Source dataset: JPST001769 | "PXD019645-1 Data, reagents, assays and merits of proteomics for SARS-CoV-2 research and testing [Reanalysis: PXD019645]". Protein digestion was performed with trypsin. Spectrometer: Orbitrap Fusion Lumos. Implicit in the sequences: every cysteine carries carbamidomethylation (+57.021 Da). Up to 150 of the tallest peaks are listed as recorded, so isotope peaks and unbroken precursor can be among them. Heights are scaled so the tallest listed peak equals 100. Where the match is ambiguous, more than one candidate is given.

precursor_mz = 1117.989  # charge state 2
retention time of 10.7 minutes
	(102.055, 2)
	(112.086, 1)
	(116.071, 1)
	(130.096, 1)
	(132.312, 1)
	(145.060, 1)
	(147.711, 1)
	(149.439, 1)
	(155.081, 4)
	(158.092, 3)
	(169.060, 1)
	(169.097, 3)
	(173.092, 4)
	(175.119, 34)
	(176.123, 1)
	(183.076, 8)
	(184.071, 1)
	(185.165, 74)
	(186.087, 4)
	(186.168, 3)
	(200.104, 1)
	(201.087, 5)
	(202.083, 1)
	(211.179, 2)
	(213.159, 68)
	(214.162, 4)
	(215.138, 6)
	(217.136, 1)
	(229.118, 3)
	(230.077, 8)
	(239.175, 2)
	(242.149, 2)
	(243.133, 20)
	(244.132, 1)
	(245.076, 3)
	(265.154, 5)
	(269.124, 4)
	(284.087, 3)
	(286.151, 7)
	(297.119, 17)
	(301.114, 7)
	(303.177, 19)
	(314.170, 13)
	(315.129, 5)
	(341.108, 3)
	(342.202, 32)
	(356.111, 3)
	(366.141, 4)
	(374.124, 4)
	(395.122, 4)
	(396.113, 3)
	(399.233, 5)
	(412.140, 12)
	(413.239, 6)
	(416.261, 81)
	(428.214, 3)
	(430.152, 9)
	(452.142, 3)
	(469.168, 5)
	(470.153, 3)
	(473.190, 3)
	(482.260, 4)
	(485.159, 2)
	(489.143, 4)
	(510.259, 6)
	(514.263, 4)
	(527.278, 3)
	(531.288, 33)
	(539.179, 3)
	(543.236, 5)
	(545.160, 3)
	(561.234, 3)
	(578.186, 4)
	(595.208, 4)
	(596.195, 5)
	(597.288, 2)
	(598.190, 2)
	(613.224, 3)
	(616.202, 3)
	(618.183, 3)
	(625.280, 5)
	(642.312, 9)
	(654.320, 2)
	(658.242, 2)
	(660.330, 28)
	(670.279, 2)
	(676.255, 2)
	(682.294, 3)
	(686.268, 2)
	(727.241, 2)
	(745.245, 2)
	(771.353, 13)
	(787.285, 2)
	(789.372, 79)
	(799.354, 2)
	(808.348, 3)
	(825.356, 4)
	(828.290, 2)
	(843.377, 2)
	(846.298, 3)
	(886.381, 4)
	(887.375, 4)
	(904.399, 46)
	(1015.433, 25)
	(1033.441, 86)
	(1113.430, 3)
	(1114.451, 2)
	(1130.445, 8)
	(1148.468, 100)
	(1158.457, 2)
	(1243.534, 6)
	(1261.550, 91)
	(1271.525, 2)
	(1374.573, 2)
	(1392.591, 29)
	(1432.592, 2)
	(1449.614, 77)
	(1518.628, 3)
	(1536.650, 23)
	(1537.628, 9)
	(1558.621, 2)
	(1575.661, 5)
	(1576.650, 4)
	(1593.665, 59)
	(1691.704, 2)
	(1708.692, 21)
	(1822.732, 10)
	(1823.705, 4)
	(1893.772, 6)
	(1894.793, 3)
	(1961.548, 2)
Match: VLEANDGSGMLDEDEEDLQR - 0.99
Theoretical neutral mass: 2233.9645 Da; Explained intensity: 85%; Cleavages seen: 18 of 19
Fragment ions:
- 1148.468: y9+
- 1261.550: y10+
- 1033.441: y8+
- 416.261: y3+
- 789.372: y6+
- 1449.614: y12+
- 185.165: a2+
- 213.159: b2+
- 1593.665: y14+
- 904.399: y7+
- 175.119: y1+
- 531.288: y4+
- 342.202: b3+
- 1392.591: y11+
- 660.330: y5+
- 1015.433: y8-H2O+
- 1536.650: y13+
- 1708.692: y15+
- 243.133: int LE
- 303.177: y2+
- 297.119: int EAN-H2O
- 314.170: int LEA
- 1822.732: y16+
- 642.312: b6+
- 183.076: int EA-H2O
- 230.077: int ND
- 286.151: y2-NH3+
- 301.114: int AND
- 1243.534: y10-H2O+
- 215.138: int LE-CO
- 510.259: b5-NH3+
- 1893.772: y17+
- 413.239: b4+
- 201.087: int EA
- 315.129: int EAN
- 625.280: b6-NH3+
- 399.233: y3-NH3+
- 173.092: int EA-CO
- 186.087: int AN
- 214.162: b2+ iso1
- 514.263: y4-NH3+
- 489.143: int DEDE
- 887.375: y7-NH3+
- 886.381: y7-H2O+
- 473.190: int LDED
- 245.076: int DE
- 428.214: int LEAN
- 1518.628: y13-H2O+
- 527.278: b5+
- 186.168: a2+ iso1
- 229.118: int LD
- 158.092: y1-NH3+
- 242.149: int LQ
- 102.055: immonium E
- 843.377: b9+
- 1374.573: y11-H2O+
- 1432.592: y12-NH3+
- 1558.621: b15-NH3+
- 184.071: int GSG-H2O
- 202.083: int GSG
- 176.123: y1+ iso1
- 112.086: immonium R-NH3
- 145.060: int GS